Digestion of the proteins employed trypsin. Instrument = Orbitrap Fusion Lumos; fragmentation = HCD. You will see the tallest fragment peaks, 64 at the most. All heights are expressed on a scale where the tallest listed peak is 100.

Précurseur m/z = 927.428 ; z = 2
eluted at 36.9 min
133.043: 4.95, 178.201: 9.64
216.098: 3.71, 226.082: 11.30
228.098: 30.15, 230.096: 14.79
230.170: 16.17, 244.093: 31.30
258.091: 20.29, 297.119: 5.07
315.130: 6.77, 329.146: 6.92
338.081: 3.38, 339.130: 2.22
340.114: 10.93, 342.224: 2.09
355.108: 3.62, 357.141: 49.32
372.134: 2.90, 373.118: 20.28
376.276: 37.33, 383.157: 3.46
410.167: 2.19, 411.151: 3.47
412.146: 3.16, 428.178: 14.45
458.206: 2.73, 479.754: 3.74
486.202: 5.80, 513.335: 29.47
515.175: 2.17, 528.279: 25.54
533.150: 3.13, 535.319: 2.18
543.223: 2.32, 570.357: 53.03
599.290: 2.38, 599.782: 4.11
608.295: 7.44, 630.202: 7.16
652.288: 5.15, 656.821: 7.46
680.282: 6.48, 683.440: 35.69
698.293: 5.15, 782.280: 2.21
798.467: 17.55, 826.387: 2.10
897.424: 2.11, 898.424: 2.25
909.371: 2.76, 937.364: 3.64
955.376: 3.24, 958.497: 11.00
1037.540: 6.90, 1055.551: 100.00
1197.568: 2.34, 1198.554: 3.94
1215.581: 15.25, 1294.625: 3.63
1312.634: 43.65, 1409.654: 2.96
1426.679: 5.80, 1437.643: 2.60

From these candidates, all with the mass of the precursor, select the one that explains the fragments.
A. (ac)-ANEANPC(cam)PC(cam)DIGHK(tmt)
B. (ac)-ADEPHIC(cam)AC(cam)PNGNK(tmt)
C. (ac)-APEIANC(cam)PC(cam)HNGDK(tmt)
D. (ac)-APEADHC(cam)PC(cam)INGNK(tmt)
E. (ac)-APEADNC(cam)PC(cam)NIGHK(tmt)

Option A. Matches (b and y ions) = 16 for A, 1 for B, 1 for C, 1 for D and 4 for E.

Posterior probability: 99%
Interpreted peaks:
376.276,y1
513.335,y2
570.357,y3
683.440,y4
798.467,y5
958.497,y6
1055.551,y7
528.279,y7^2
1215.581,y8
608.295,y8^2
1312.634,y9
656.821,y9^2
1426.679,y10
228.098,b2
357.141,b3
428.178,b4
1037.540,y7-H2O
1197.568,y8-H2O
1198.554,y8-NH3
599.290,y8-H2O^2
599.782,y8-NH3^2
1294.625,y9-H2O
1409.654,y10-NH3
339.130,b3-H2O
340.114,b3-NH3
410.167,b4-H2O
411.151,b4-NH3
782.280,b7-NH3
329.146,a3
216.098,int NE-CO
226.082,int NE-H2O
230.096,int PC(cam)-CO
244.093,int NE
258.091,int PC(cam)
297.119,int NEA-H2O
315.130,int NEA
372.134,int NPC(cam)
373.118,int PC(cam)D
486.202,int PC(cam)DI
515.175,int PC(cam)PC(cam)
533.150,int C(cam)PC(cam)D
543.223,int PC(cam)DIG
630.202,int PC(cam)PC(cam)D
680.282,int PC(cam)DIGH
133.043,imm C(cam)
230.170,cleaved tag